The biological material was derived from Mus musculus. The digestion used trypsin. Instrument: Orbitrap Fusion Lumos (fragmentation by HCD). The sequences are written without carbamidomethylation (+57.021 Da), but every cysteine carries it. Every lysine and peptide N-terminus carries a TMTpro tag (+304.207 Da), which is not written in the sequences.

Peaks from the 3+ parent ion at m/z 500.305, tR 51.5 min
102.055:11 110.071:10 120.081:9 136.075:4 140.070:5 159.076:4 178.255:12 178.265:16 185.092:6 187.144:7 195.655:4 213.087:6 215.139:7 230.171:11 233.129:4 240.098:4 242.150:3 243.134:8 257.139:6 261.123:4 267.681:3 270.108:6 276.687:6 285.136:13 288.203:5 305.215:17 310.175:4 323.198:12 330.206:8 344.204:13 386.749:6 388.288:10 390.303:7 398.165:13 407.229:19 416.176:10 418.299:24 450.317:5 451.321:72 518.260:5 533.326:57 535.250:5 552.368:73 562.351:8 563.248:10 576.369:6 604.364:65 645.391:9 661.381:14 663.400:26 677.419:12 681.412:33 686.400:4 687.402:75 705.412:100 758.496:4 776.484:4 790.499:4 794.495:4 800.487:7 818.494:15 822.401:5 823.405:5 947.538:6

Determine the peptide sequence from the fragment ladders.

The uncharged mass of the precursor at m/z 500.305 (3+) is 1497.893 Da.

y series, read from the C-terminus, starting from water plus a proton (19.018):
y1 451.321: +432.303 = K(+304.21)
y2 552.368: +101.047 = T
y3 681.412: +129.044 = E
y4 794.495: +113.083 = L/I
From the final y ion to the full peptide (MH+): 704.41 = unidentified residues

b series read N-terminus first; origin at a proton (1.007):
b1 418.299: +417.292 = L/I with the terminal +304.21
b2 533.326: +115.027 = a mass that would fit D
b3 604.364: +71.038 = A
b4 705.412: +101.048 = T
b5 818.494: +113.082 = L/I
b6 947.538: +129.044 = E
MH+ less water exceeds the last b ion by 533.35, corresponding to tentatively K(+304.21) + T, order unknown

Together the steps give L[115.027]ATLETK, with each open stretch written as its mass. Leu and Ile weigh the same, so both are written L.

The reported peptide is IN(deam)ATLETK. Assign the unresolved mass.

115.027 = N(deam) (calculated 115.027)
Total: 1497.890 Da calculated, 1497.893 Da from the precursor.

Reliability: 99%
Fragment matches:
| m/z | ion |
|---|---|
| 705.412 | b_4 |
| 687.402 | b_4-H2O |
| 552.368 | y_2 |
| 451.321 | y_1 |
| 604.364 | b_3 |
| 533.326 | b_2 |
| 681.412 | y_3 |
| 663.400 | y_3-H2O |
| 418.299 | b_1 |
| 305.215 | intact tag |
| 818.494 | b_5 |
| 677.419 | a_4 |
| 102.055 | imm(E) |
| 243.134 | internal LE |
| 215.139 | internal TL |
| 187.144 | internal TL-CO |
| 800.487 | b_5-H2O |
| 390.303 | a_1 |
| 947.538 | b_6 |
| 276.687 | y_2 2+ |
| 576.369 | a_3 |
| 794.495 | y_4 |
| 776.484 | y_4-H2O |
| 790.499 | a_5 |
| 267.681 | y_2-H2O 2+ |